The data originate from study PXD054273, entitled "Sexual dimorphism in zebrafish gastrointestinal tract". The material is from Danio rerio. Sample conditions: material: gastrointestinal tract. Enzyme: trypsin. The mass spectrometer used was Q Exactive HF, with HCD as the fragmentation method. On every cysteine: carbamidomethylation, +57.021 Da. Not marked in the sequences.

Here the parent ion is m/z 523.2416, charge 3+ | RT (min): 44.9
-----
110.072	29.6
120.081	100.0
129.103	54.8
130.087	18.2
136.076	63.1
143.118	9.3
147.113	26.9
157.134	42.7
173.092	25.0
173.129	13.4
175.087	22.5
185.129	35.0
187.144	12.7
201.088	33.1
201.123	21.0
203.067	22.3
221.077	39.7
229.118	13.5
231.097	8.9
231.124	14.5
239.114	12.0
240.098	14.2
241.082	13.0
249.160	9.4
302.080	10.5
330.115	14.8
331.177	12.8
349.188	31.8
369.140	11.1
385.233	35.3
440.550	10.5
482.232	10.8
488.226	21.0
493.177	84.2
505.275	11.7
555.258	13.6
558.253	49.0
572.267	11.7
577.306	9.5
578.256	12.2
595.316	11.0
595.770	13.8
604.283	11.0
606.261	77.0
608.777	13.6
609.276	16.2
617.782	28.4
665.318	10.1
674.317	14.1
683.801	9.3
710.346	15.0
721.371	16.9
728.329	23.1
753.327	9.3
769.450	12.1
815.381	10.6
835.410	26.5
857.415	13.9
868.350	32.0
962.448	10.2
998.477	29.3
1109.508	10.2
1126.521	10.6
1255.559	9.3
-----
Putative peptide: M[+15.9949]AE[-18.0106]YLFDKHTLDS
Assignment confidence: 85%
Mods: oxidation on M1 and dehydration on E3
Elemental formula: C70H102N16O23S
Calculated mass: 1566.7024 Da
Backbone bonds with an ion: 8 of 12
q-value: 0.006
Neutral mass: 1566.703 Da
Order taken from the database: M1-E3, H9-T10, D12-S13
Ions assigned:
110.072,H immonium
120.081,F immonium
136.076,Y immonium
201.123,internal LD-CO
203.067,y2-H2O
221.077,y2
229.118,internal LD
239.114,internal HT
330.115,b3
482.232,internal DKHT
493.177,b4
558.253,b9-H2O 2+
572.267,y5
606.261,b5
608.777,b10-H2O 2+
609.276,b10-NH3 2+
617.782,b10 2+
665.318,b11-H2O 2+
674.317,b11 2+
753.327,b6
815.381,y7
868.350,b7
962.448,y8